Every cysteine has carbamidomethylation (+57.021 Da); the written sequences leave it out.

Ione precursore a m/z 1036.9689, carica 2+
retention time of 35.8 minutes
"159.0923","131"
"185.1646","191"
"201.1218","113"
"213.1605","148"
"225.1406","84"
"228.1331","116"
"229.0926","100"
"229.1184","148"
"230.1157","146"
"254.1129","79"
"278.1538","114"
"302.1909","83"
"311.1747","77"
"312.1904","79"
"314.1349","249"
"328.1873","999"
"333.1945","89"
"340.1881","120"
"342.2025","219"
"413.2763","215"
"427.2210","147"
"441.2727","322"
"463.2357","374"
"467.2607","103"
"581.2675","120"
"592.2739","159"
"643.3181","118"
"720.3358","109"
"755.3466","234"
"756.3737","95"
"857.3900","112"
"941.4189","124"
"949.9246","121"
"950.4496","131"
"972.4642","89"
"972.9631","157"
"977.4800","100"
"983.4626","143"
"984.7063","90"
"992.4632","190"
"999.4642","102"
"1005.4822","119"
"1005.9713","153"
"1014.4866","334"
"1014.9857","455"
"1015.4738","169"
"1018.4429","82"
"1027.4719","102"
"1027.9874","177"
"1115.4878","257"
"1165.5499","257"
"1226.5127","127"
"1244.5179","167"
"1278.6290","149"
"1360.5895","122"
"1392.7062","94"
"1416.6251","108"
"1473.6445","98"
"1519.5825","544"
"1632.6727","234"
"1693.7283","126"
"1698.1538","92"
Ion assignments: 328.19 -> b3; 1519.58 -> y12; 463.24 -> y4; 441.27 -> b4; 1115.49 -> y9; 755.35 -> y6; 1632.67 -> y13; 342.20 -> LDL internal; 413.28 -> a4; 185.16 -> a2; 1244.52 -> y10; 592.27 -> y5; 213.16 -> b2; 159.09 -> imm. W; 1226.51 -> y10-H2O; 941.42 -> y7; 278.15 -> y2; 1027.47 -> b9-H2O
Assignment: VLDLICDESSWYEGQMK
Reliability: high, 99%
Alternatives: none close
PTMs: only the fixed ones | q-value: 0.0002 | Observed mass: 2071.923 Da | Residues whose order the peaks leave open: V1-L2, C6-D7, G14-Q15, M16-K17

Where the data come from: Sample details: organism: Plasmodium falciparum; strain: NF54; extract: streptavidin pull-down of biotinylated proteins; method: nanoLC-MS/MS Orbitrap Exploris 480 DDA positive mode. Digestion of the proteins employed trypsin. Ion dissociation was performed by HCD.